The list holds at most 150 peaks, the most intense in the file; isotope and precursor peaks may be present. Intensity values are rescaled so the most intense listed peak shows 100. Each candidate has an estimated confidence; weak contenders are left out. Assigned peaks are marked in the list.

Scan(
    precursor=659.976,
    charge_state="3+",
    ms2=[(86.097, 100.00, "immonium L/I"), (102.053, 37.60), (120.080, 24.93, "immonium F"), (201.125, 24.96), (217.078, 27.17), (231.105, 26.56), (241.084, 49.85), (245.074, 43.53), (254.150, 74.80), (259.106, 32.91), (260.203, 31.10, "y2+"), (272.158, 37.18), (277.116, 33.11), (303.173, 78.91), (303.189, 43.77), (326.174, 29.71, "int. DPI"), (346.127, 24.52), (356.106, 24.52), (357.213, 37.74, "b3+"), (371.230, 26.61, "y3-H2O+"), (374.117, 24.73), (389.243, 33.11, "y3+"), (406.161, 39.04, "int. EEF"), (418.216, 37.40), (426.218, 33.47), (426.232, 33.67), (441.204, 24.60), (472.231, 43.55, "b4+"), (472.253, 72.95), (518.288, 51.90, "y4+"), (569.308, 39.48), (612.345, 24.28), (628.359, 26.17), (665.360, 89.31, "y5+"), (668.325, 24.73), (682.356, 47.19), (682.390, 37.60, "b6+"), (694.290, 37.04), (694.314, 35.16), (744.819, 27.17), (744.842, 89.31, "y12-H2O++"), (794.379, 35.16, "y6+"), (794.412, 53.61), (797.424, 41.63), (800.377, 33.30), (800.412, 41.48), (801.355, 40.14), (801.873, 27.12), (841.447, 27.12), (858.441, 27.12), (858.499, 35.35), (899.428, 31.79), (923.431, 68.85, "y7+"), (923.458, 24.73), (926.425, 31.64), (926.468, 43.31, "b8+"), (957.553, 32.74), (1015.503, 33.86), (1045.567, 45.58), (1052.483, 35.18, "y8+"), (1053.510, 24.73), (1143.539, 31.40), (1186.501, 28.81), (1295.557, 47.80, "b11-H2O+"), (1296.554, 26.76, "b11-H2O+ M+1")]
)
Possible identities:
1) KIDDPIDEEEEFEELK (prob. 99%)
Mods: none
Formula: C86H132N18O35
Explained intensity: 35%
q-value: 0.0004
Source protein: PH-interacting protein (PHIP, Q8WWQ0)
Protein positions: 1745-1760
Species: Homo sapiens
Precursor neutral mass: 1976.906 Da
Order taken from the database: K1-D3, P5-I6, D7-E8, L15-K16

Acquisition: The sample was sourced from Homo sapiens. Shotgun proteome profiling of a human induced pluripotent stem cell line using a long monolithic silica C18 column without prefractionation. Replicate injections were measured to build a protein database; no experimental comparison is designed. Conditions of this sample: material: induced pluripotent stem cells; strain: 32R1-P32. Proteins were subjected to digestion with trypsin. Acquisition instrument: TripleTOF 5600.